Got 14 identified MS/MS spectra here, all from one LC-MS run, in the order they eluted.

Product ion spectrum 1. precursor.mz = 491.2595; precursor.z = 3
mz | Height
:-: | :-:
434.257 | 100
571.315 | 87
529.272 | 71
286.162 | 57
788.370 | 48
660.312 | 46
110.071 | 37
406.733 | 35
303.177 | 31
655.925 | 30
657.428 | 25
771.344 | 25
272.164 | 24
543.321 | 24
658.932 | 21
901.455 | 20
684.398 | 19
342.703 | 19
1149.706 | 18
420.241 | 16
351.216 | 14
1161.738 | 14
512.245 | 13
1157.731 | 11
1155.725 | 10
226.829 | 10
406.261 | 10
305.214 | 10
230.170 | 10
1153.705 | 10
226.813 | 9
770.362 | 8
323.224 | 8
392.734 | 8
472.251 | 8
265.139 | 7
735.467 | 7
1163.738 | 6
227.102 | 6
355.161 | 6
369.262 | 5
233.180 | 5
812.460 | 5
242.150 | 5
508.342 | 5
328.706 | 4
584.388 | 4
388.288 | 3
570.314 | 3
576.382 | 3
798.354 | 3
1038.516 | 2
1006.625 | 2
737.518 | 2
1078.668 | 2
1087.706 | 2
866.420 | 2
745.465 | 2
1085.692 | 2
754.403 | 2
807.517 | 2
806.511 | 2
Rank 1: [+304.2071]-EHLQMPEQR
Assignment confidence: confident, 99%
Chemical formula: C56[13C]7H103N17[15N]2O19S
Calculated mass: 1470.7574 Da
Explained intensity: 69%
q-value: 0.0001
Fragment ions:
| m/z | ion |
|---|---|
| 110.071 | immonium H |
| 227.102 | internal-PE |
| 242.150 | internal-LQ |
| 265.139 | y4^2 |
| 286.162 | b2^2 |
| 303.177 | y2 |
| 305.214 | whole tag |
| 342.703 | b3^2 |
| 355.161 | internal-PEQ |
| 406.261 | a1 |
| 406.733 | b4^2 |
| 434.257 | b1 |
| 472.251 | b5^2 |
| 512.245 | y4-NH3 |
| 529.272 | y4 |
| 543.321 | a2 |
| 571.315 | b2 |
| 660.312 | y5 |
| 684.398 | b3 |
| 770.362 | y6-H2O |
| 771.344 | y6-NH3 |
| 788.370 | y6 |
| 812.460 | b4 |
| 901.455 | y7 |
| 1038.516 | y8 |

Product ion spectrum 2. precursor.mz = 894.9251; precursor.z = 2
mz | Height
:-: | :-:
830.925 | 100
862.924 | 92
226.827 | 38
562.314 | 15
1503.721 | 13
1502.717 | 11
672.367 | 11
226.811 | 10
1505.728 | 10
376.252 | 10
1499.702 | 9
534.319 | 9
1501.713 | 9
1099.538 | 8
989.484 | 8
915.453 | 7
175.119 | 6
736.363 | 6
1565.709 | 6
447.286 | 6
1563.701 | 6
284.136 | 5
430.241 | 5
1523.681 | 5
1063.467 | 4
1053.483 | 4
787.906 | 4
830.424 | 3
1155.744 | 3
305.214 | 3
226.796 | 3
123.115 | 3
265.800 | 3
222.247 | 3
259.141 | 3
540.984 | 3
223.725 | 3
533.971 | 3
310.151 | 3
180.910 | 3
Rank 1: [+304.2071]-AADM[+15.9949]TGADIEAM[+15.9949]TR
Assignment confidence: probable, 90%
Chemical formula: C65[13C]7H122N18[15N]2O28S2
Calculated mass: 1787.8354 Da
Explained intensity: 42%
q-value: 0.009
Fragment ions:
| m/z | ion |
|---|---|
| 175.119 | y1 |
| 259.141 | y2-NH3 |
| 305.214 | whole tag |
| 376.252 | b1 |
| 430.241 | y4-CH4SO |
| 447.286 | b2 |
| 534.319 | a3 |
| 562.314 | b3 |
| 672.367 | y6-CH4SO |
| 736.363 | y6 |
| 862.924 | parent-CH4SO^2 |
| 915.453 | y9-CH4SO |
| 989.484 | b8-CH4SO |
| 1053.483 | b8 |
| 1063.467 | y10-NH3 |

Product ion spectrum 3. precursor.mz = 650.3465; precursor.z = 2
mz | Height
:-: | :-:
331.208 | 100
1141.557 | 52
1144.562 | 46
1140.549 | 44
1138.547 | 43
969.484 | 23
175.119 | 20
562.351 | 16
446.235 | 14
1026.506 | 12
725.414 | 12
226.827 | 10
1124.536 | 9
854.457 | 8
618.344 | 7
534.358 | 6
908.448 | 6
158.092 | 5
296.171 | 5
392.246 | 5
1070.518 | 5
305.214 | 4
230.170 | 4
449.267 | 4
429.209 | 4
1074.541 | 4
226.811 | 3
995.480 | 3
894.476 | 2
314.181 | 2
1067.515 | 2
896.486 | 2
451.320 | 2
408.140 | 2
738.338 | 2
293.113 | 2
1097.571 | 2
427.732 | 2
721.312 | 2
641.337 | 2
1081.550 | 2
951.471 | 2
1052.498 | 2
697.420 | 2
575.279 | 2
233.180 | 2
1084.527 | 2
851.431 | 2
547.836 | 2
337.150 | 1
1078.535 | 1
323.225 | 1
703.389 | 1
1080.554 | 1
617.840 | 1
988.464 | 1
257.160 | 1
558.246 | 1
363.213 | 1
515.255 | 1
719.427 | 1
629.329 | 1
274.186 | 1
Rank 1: [+304.2071]-SGLYEDGVR
Assignment confidence: confident, 99%
Chemical formula: C50[13C]7H91N13[15N]2O19
Calculated mass: 1298.6791 Da
Explained intensity: 49%
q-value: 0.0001
Fragment ions:
| m/z | ion |
|---|---|
| 158.092 | y1-NH3 |
| 175.119 | y1 |
| 257.160 | y2-NH3 |
| 274.186 | y2 |
| 293.113 | internal-YE |
| 305.214 | whole tag |
| 314.181 | y3-NH3 |
| 331.208 | y3 |
| 392.246 | b1 |
| 408.140 | internal-YED |
| 429.209 | y4-NH3 |
| 446.235 | y4 |
| 449.267 | b2 |
| 534.358 | a3 |
| 558.246 | y5-NH3 |
| 562.351 | b3 |
| 575.279 | y5 |
| 641.337 | parent-H2O^2 |
| 697.420 | a4 |
| 721.312 | y6-NH3 |
| 725.414 | b4 |
| 738.338 | y6 |
| 851.431 | y7 |
| 854.457 | b5 |
| 908.448 | y8 |
| 951.471 | b6-H2O |
| 969.484 | b6 |
| 1026.506 | b7 |

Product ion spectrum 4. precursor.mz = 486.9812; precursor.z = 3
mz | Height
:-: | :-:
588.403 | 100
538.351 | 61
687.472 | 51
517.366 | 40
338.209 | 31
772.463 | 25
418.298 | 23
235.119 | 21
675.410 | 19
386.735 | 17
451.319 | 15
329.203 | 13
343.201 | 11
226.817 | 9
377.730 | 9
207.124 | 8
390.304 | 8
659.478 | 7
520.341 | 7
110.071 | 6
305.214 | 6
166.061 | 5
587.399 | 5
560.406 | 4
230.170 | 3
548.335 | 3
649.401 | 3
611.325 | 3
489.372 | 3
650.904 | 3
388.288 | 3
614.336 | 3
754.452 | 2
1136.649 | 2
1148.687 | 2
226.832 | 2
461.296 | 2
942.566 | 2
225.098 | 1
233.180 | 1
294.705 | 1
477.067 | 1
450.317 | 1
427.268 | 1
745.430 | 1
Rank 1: [+304.2071]-LVAVPHSK[+304.2071]
Assignment confidence: confident, 99%
Chemical formula: C55[13C]14H117N13[15N]4O16
Calculated mass: 1457.9215 Da
Explained intensity: 89%
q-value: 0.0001
Fragment ions:
| m/z | ion |
|---|---|
| 110.071 | immonium H |
| 207.124 | internal-PH-CO |
| 225.098 | internal-HS |
| 235.119 | internal-PH |
| 305.214 | whole tag |
| 329.203 | y3-H2O^2 |
| 338.209 | y3^2 |
| 377.730 | y4-H2O^2 |
| 386.735 | y4^2 |
| 390.304 | a1 |
| 418.298 | b1 |
| 427.268 | y5-H2O^2 |
| 451.319 | y1 |
| 461.296 | b6^2 |
| 489.372 | a2 |
| 517.366 | b2 |
| 520.341 | y2-H2O |
| 538.351 | y2 |
| 560.406 | a3 |
| 588.403 | b3 |
| 659.478 | a4 |
| 675.410 | y3 |
| 687.472 | b4 |
| 754.452 | y4-H2O |
| 772.463 | y4 |
| 942.566 | y6 |

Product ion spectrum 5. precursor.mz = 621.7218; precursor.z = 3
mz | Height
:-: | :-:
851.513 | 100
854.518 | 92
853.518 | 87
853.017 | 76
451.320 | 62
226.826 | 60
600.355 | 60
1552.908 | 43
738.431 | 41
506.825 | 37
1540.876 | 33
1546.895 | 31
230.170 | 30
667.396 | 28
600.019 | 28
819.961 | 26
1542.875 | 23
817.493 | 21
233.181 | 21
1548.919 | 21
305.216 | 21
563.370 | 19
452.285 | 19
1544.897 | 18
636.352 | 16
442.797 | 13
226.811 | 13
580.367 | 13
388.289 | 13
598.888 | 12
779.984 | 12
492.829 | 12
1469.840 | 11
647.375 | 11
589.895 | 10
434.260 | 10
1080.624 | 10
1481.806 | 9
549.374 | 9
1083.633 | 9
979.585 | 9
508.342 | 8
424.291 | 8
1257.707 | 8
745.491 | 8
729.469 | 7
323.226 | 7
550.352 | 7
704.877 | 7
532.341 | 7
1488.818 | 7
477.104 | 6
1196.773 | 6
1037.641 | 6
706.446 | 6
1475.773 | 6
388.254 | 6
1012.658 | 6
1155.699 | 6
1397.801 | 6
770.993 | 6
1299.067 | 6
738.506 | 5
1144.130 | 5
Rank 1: [+304.2071]-FK[+304.2071]QIASEK[+304.2071]
Assignment confidence: confident, 99%
Chemical formula: C67[13C]21H146N14[15N]6O22
Calculated mass: 1862.1447 Da
Explained intensity: 30%
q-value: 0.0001
Fragment ions:
| m/z | ion |
|---|---|
| 305.216 | whole tag |
| 424.291 | a1 |
| 442.797 | b2^2 |
| 451.320 | y1 |
| 452.285 | b1 |
| 506.825 | b3^2 |
| 563.370 | b4^2 |
| 580.367 | y2 |
| 598.888 | b5^2 |
| 667.396 | y3 |
| 706.446 | y7^2 |
| 738.431 | y4 |
| 745.491 | internal-K[+304.2071]QIA |
| 851.513 | y5 |
| 979.585 | y6 |
| 1012.658 | b3 |
| 1196.773 | b5 |

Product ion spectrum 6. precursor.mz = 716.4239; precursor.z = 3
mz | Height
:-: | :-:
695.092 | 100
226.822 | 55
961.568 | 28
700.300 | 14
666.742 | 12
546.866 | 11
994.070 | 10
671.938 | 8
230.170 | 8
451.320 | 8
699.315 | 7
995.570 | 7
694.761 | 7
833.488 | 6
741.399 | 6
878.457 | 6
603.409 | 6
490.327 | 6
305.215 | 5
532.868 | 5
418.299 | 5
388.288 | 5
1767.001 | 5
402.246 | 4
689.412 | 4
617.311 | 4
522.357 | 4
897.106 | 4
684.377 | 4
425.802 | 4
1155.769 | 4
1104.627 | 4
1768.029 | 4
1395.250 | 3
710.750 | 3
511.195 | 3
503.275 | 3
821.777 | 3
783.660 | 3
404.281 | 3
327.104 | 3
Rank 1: [+304.2071]-LK[+304.2071]EIIHQQM[+15.9949]GGLR
Assignment confidence: probable, 90%
Chemical formula: C82[13C]14H165N23[15N]4O25S
Calculated mass: 2146.2542 Da
Explained intensity: 43%
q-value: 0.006
Fragment ions:
| m/z | ion |
|---|---|
| 305.215 | whole tag |
| 402.246 | y4 |
| 418.299 | b1 |
| 425.802 | b2^2 |
| 490.327 | b3^2 |
| 546.866 | b4^2 |
| 603.409 | b5^2 |
| 671.938 | b6^2 |
| 695.092 | parent-CH4SO^3 |
| 710.750 | parent-NH3^3 |
| 741.399 | y7-CH4SO |
| 878.457 | y8-CH4SO |
| 1104.627 | y10-CH4SO |

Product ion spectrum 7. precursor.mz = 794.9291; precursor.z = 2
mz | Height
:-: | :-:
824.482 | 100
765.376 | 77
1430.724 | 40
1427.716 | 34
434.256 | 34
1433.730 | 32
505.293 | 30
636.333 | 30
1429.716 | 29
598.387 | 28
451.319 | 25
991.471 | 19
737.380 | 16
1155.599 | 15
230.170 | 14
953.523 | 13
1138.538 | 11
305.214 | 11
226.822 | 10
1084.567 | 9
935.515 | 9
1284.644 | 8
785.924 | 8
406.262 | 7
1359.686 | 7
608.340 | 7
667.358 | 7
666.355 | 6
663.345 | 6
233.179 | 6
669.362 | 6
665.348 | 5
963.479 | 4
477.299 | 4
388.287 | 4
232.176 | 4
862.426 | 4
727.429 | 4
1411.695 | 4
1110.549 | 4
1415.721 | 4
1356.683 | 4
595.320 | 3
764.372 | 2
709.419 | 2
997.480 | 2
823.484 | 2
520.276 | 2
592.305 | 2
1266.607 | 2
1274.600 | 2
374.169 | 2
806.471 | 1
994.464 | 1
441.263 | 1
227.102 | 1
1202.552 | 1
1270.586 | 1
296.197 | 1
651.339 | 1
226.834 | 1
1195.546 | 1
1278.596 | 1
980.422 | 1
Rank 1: [+304.2071]-EAMEPEFK[+304.2071]
Assignment confidence: confident, 99%
Chemical formula: C59[13C]14H115N11[15N]4O21S
Calculated mass: 1587.8464 Da
Explained intensity: 65%
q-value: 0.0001
Fragment ions:
| m/z | ion |
|---|---|
| 227.102 | internal-EP |
| 305.214 | whole tag |
| 374.169 | internal-PEF |
| 406.262 | a1 |
| 434.256 | b1 |
| 451.319 | y1 |
| 477.299 | a2 |
| 505.293 | b2 |
| 598.387 | y2 |
| 608.340 | a3 |
| 636.333 | b3 |
| 709.419 | y3-H2O |
| 727.429 | y3 |
| 737.380 | a4 |
| 765.376 | b4 |
| 785.924 | parent-H2O^2 |
| 806.471 | y4-H2O |
| 824.482 | y4 |
| 862.426 | b5 |
| 935.515 | y5-H2O |
| 953.523 | y5 |
| 963.479 | a6 |
| 991.471 | b6 |
| 1084.567 | y6 |
| 1110.549 | a7 |
| 1138.538 | b7 |
| 1155.599 | y7 |

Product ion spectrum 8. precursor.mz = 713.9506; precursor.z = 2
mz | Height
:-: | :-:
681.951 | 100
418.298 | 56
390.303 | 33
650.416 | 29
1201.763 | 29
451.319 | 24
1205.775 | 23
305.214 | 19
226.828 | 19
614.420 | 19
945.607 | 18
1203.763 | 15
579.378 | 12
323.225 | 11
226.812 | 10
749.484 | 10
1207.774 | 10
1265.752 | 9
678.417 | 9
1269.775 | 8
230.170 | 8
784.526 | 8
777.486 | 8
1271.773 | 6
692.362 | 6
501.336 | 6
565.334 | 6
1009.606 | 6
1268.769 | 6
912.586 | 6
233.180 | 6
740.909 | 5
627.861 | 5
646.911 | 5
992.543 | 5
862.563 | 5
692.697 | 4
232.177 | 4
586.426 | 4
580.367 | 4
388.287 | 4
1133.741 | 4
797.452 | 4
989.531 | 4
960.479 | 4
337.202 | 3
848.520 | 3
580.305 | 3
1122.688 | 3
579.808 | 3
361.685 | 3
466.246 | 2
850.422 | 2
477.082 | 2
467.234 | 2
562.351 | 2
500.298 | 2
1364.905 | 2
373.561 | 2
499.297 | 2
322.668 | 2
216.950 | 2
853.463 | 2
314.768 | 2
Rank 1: [+304.2071]-IM[+15.9949]LVAQK[+304.2071]
Assignment confidence: confident, 99%
Chemical formula: C52[13C]14H117N11[15N]4O16S
Calculated mass: 1425.8875 Da
Explained intensity: 59%
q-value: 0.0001
Fragment ions:
| m/z | ion |
|---|---|
| 305.214 | whole tag |
| 390.303 | a1 |
| 418.298 | b1 |
| 451.319 | y1 |
| 501.336 | b2-CH4SO |
| 562.351 | y2-NH3 |
| 565.334 | b2 |
| 579.378 | y2 |
| 614.420 | b3-CH4SO |
| 650.416 | y3 |
| 678.417 | b3 |
| 681.951 | parent-CH4SO^2 |
| 749.484 | y4 |
| 777.486 | b4 |
| 784.526 | b5-CH4SO |
| 848.520 | b5 |
| 862.563 | y5 |
| 912.586 | b6-CH4SO |
| 945.607 | y6-CH4SO |
| 1009.606 | y6 |

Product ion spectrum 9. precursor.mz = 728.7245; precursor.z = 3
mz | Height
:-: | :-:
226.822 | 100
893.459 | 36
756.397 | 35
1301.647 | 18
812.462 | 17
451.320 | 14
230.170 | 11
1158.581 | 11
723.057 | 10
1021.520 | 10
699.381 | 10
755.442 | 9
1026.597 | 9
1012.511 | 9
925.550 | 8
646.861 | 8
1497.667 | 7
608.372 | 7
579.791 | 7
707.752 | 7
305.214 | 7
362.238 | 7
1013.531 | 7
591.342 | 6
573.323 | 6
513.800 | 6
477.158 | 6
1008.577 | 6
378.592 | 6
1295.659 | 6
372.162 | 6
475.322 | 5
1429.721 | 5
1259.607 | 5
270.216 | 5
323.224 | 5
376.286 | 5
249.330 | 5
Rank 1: [+304.2071]-GVFFGLTHQHGPNELAR
Assignment confidence: confident, 99%
Chemical formula: C93[13C]7H151N27[15N]2O26
Calculated mass: 2183.1561 Da
Explained intensity: 46%
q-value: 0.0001
Fragment ions:
| m/z | ion |
|---|---|
| 305.214 | whole tag |
| 362.238 | b1 |
| 573.323 | b8-H2O^2 |
| 579.791 | y10^2 |
| 608.372 | b3 |
| 699.381 | y6 |
| 723.057 | parent-NH3^3 |
| 755.442 | b4 |
| 756.397 | y7 |
| 812.462 | b5 |
| 893.459 | y8 |
| 925.550 | b6 |
| 1008.577 | b7-H2O |
| 1021.520 | y9 |
| 1026.597 | b7 |
| 1158.581 | y10 |
| 1259.607 | y11 |
| 1429.721 | y13 |

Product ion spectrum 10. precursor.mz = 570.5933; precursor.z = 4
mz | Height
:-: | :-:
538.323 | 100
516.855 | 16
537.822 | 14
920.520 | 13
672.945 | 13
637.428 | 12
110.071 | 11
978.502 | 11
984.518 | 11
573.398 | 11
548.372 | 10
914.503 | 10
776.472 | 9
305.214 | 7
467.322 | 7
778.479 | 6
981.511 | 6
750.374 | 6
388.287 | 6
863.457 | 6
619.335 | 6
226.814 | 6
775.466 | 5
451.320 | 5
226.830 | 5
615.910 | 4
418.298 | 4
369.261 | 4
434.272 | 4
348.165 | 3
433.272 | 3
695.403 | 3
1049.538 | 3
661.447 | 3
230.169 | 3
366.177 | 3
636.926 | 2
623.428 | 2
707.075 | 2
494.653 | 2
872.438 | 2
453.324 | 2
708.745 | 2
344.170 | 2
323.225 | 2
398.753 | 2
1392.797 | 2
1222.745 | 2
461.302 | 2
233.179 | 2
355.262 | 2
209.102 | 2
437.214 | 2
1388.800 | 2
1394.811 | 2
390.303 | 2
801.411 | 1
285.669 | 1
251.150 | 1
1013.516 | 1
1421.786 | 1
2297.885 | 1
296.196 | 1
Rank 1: [+304.2071]-AENMLWHK[+304.2071]LPK[+304.2071]
Assignment confidence: probable, 90%
Chemical formula: C87[13C]21H174N20[15N]6O24S
Calculated mass: 2278.3442 Da
Explained intensity: 15%
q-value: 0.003
Fragment ions:
| m/z | ion |
|---|---|
| 110.071 | immonium H |
| 305.214 | whole tag |
| 451.320 | y1 |
| 548.372 | y2 |
| 615.910 | y5^2 |
| 619.335 | b3 |
| 750.374 | b4 |
| 863.457 | b5 |
| 1049.538 | b6 |

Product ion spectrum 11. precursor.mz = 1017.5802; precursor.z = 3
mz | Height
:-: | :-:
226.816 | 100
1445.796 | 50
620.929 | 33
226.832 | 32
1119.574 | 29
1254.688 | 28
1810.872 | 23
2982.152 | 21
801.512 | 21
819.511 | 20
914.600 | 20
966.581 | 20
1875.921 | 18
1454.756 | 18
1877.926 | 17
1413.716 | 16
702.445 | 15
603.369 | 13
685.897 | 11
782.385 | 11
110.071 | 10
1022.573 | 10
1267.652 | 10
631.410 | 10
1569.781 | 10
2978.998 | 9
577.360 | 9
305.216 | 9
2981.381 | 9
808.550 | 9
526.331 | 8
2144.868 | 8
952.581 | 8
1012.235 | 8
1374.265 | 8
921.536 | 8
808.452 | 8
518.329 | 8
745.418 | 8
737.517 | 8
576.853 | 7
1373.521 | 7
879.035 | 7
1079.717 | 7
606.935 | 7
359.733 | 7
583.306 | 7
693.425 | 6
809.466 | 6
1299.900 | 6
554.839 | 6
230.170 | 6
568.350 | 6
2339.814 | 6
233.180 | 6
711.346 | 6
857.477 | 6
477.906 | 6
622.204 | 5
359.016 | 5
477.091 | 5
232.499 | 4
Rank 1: [+304.2071]-K[+304.2071]AK[+304.2071]PGQDFFPLTVNYQER
Assignment confidence: probable, 90%
Chemical formula: C122[13C]21H223N29[15N]6O37
Calculated mass: 3049.7171 Da
Explained intensity: 21%
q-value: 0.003
Fragment ions:
| m/z | ion |
|---|---|
| 305.216 | whole tag |
| 620.929 | b3^2 |
| 737.517 | b1 |
| 808.550 | b2 |
| 819.511 | b7^2 |
| 966.581 | b9^2 |
| 1119.574 | y9 |
| 1374.265 | b16^2 |
| 1413.716 | y11 |
| 1810.872 | y15 |

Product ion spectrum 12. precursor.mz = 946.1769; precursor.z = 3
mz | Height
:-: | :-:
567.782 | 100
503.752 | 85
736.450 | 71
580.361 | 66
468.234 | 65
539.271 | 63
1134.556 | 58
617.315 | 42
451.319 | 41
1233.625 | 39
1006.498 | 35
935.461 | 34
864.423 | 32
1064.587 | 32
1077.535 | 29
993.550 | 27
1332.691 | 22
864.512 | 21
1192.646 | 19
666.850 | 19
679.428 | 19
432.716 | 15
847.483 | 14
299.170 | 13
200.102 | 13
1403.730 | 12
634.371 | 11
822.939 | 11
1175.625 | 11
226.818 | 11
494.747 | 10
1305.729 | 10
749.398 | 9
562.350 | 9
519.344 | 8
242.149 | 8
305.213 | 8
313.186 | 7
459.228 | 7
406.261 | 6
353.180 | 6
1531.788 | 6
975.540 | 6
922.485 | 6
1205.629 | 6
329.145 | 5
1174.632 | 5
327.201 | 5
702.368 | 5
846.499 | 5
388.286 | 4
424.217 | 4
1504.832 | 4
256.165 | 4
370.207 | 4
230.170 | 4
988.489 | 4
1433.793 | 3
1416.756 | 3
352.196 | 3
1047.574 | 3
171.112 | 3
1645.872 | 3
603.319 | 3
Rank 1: [+304.2071]-TLDDDAAAGVVAQLQAEQGVEK[+304.2071]
Assignment confidence: confident, 99%
Chemical formula: C109[13C]14H204N28[15N]4O43
Calculated mass: 2835.5111 Da
Explained intensity: 61%
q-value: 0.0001
Fragment ions:
| m/z | ion |
|---|---|
| 171.112 | internal-VA |
| 200.102 | internal-AQ |
| 242.149 | internal-QL |
| 256.165 | internal-GVV |
| 299.170 | internal-VAQ |
| 305.213 | whole tag |
| 313.186 | internal-AQL |
| 327.201 | internal-AGVV |
| 329.145 | internal-QAE |
| 370.207 | internal-QLQ |
| 406.261 | b1 |
| 451.319 | y1 |
| 519.344 | b2 |
| 562.350 | y2-H2O |
| 580.361 | y2 |
| 634.371 | b3 |
| 679.428 | y3 |
| 736.450 | y4 |
| 749.398 | b4 |
| 846.499 | y5-H2O |
| 847.483 | y5-NH3 |
| 864.423 | b5 |
| 864.512 | y5 |
| 935.461 | b6 |
| 975.540 | y6-H2O |
| 988.489 | b7-H2O |
| 993.550 | y6 |
| 1006.498 | b7 |
| 1064.587 | y7 |
| 1077.535 | b8 |
| 1134.556 | b9 |
| 1174.632 | y8-H2O |
| 1175.625 | y8-NH3 |
| 1192.646 | y8 |
| 1205.629 | a10 |
| 1233.625 | b10 |
| 1305.729 | y9 |
| 1332.691 | b11 |
| 1403.730 | b12 |
| 1416.756 | y10-NH3 |
| 1433.793 | y10 |
| 1504.832 | y11 |
| 1531.788 | b13 |

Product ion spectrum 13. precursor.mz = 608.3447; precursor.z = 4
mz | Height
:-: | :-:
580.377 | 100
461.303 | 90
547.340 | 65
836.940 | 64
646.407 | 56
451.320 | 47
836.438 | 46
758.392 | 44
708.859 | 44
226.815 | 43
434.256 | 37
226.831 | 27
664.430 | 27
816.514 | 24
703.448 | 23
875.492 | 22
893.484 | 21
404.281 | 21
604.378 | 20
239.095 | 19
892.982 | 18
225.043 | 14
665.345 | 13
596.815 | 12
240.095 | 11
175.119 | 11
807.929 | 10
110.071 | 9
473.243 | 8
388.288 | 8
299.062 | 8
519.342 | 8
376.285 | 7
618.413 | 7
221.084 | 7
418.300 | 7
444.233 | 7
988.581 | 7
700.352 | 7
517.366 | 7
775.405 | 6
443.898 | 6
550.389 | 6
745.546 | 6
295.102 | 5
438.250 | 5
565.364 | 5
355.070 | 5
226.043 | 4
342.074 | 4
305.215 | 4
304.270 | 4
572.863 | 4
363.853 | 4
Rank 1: [+304.2071]-ELVLGVVSHNFRPEFINR
Assignment confidence: confident, 99%
Chemical formula: C105[13C]7H177N29[15N]2O29
Calculated mass: 2429.3504 Da
Explained intensity: 47%
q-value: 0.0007
Fragment ions:
| m/z | ion |
|---|---|
| 110.071 | immonium H |
| 175.119 | y1 |
| 305.215 | whole tag |
| 434.256 | b1 |
| 443.898 | y10^3 |
| 444.233 | y10^3 isotope |
| 519.342 | a2 |
| 547.340 | b2 |
| 596.815 | y9^2 |
| 618.413 | a3 |
| 646.407 | b3 |
| 665.345 | y10^2 |
| 700.352 | y11-NH3^2 |
| 708.859 | y11^2 |
| 758.392 | y12^2 |
| 775.405 | y6 |
| 807.929 | y13^2 |
| 816.514 | b5 |
| 836.438 | y14^2 |
| 836.940 | y14^2 isotope |
| 892.982 | y15^2 |
| 893.484 | y15^2 isotope |

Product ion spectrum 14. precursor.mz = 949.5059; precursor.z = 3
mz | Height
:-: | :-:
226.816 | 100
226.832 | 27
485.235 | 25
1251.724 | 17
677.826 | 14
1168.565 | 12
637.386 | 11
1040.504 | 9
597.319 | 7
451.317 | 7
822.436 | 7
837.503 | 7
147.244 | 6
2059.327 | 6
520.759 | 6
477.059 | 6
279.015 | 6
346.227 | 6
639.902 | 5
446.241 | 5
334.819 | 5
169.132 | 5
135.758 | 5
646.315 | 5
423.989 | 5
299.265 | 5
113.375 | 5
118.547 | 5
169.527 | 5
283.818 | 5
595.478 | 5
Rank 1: [+304.2071]-EYPQM[+15.9949]AQWLQPVFASLDAK[+304.2071]
Assignment confidence: probable, 90%
Chemical formula: C119[13C]14H202N26[15N]4O36S
Calculated mass: 2845.4970 Da
Explained intensity: 22%
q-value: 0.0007
Fragment ions:
| m/z | ion |
|---|---|
| 451.317 | y1 |
| 597.319 | b2 |
| 637.386 | y3 |
| 822.436 | b4 |
| 837.503 | y5 |
| 1040.504 | b6 |
| 1168.565 | b7 |
| 1251.724 | y9 |

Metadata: Digest: trypsin. Instrument of acquisition: Orbitrap Fusion Lumos.